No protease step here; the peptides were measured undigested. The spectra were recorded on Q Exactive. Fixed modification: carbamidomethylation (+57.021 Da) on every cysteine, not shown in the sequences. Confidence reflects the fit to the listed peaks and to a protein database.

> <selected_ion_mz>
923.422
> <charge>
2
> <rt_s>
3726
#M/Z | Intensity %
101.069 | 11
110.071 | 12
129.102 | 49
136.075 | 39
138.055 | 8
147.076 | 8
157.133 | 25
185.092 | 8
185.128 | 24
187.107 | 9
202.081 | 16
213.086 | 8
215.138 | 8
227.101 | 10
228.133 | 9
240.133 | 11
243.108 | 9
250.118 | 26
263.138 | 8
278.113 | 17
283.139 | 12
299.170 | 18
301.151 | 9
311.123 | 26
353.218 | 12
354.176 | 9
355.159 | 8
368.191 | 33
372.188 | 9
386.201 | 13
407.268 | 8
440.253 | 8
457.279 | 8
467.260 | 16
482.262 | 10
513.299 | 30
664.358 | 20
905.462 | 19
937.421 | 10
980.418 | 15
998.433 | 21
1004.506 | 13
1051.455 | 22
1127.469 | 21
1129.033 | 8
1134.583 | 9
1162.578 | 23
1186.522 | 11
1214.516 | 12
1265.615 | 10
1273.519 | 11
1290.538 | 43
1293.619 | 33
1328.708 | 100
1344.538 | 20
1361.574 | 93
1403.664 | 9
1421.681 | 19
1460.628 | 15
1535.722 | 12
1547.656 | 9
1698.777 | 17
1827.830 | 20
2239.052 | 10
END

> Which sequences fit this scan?
ALNSVAYERSAMQNYE [confident]

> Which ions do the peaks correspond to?
101.07 → Imm-Q
136.08 → Imm-Y
157.13 → a2
185.13 → b2
187.11 → int(SV)
202.08 → int(NS)
228.13 → int(LN)
243.11 → int(QN)
250.12 → int(NY-28)
278.11 → int(NY)
283.14 → int(NSV-18)
299.17 → b3
301.15 → int(NSV)
311.12 → y2
368.19 → b4-18
372.19 → int(NSVA)
386.20 → b4
467.26 → b5-18
980.42 → y8-18
998.43 → y8
1004.51 → b9
1127.47 → y9
1134.58 → a11
1162.58 → b11
1273.52 → y10-17
1290.54 → y10
1293.62 → b12
1344.54 → y11-17
1361.57 → y11
1403.66 → b13-18
1421.68 → b13
1460.63 → y12
1535.72 → b14
1547.66 → y13
1698.78 → b15

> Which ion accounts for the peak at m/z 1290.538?
The ion at m/z 1290.538 is y10, corresponding to the last 10 residues (YERSAMQNYE), charge 1+.